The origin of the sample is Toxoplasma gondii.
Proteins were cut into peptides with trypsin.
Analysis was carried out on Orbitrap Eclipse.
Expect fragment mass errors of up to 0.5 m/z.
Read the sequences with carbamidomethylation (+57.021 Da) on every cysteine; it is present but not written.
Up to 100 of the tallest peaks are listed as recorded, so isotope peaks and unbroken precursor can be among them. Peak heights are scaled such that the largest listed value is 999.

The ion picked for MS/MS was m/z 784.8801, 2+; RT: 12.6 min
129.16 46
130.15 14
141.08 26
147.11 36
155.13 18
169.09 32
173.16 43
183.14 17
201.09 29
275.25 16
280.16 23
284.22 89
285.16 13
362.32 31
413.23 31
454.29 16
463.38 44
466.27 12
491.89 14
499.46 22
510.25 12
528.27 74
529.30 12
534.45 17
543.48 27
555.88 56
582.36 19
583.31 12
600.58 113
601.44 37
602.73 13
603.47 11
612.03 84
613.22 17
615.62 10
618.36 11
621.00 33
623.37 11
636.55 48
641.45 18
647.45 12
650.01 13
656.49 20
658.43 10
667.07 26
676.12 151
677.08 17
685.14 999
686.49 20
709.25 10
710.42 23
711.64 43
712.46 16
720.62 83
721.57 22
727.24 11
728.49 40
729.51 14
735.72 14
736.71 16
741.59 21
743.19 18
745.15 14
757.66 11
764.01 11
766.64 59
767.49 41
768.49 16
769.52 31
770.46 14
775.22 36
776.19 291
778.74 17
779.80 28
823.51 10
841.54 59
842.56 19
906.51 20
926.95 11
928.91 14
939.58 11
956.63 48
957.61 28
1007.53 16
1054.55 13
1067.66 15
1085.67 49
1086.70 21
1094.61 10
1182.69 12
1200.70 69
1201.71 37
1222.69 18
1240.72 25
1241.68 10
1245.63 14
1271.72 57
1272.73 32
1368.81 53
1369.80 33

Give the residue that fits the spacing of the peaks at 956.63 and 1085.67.
The gap amounts to 129.04; the matching residue is glutamate (E) at residue mass 129.04.

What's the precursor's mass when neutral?
1567.746 Da, obtained as 2 × (m/z − 1.00728).

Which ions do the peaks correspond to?
mz,ion
147.11,y1
362.32,y3
463.38,y4
600.58,y5
728.49,y6
956.63,y8
1085.67,y9
543.48,y9^2+
1200.70,y10
1271.72,y11
636.55,y11^2+
1368.81,y12
685.14,y12^2+
720.62,y13^2+
201.09,b2
129.16,y1-H2O
676.12,y12-H2O^2+
280.16,b3-H2O
173.16,a2
776.19,p-H2O^2+
601.44,y5 iso1
729.51,y6 iso1
957.61,y8 iso1
1086.70,y9 iso1
1201.71,y10 iso1
1272.73,y11 iso1
1369.80,y12 iso1

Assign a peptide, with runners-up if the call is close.
EAPADEDLQHTSKK 0.99

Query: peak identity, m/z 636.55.
m/z 636.55 is identified as y11^2+, representing the last 11 residues (ADEDLQHTSKK), charge 2+.

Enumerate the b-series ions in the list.
b2.